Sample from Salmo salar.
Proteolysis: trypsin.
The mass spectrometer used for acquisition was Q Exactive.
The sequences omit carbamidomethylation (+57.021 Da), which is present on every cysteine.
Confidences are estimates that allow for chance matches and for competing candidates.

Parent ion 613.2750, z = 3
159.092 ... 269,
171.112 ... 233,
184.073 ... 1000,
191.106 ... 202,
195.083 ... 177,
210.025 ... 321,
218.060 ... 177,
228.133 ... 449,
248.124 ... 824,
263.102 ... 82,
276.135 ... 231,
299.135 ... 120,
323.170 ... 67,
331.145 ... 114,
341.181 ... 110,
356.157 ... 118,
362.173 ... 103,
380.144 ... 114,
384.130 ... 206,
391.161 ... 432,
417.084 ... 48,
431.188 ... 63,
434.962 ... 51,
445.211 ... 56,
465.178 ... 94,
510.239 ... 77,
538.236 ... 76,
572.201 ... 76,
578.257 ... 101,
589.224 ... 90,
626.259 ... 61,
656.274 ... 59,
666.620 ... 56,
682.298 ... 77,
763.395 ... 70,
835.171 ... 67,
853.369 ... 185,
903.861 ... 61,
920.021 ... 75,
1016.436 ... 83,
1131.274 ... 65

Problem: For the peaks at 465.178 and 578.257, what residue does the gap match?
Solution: For a gap of 113.079, the match is leucine or isoleucine (L/I), with residue mass 113.084.

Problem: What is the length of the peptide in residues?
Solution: Number of residues: 15.

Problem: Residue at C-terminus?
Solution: Glutamine, Q.

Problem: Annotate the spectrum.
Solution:
248.124 y2
391.161 b3
276.135 b2
853.369 b7
380.144 int(SEY)
331.145 int(IGC)
362.173 int(DFV)
578.257 y5
465.178 y4
1016.436 b8
538.236 b4

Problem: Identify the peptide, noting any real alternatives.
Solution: FQDFVSEYMLIGCTQ, 99%

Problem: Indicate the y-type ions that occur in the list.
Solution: y2, y4 and y5.

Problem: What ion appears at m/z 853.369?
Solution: It is b7 at m/z 853.369: the first 7 residues (FQDFVSE), charge 1+.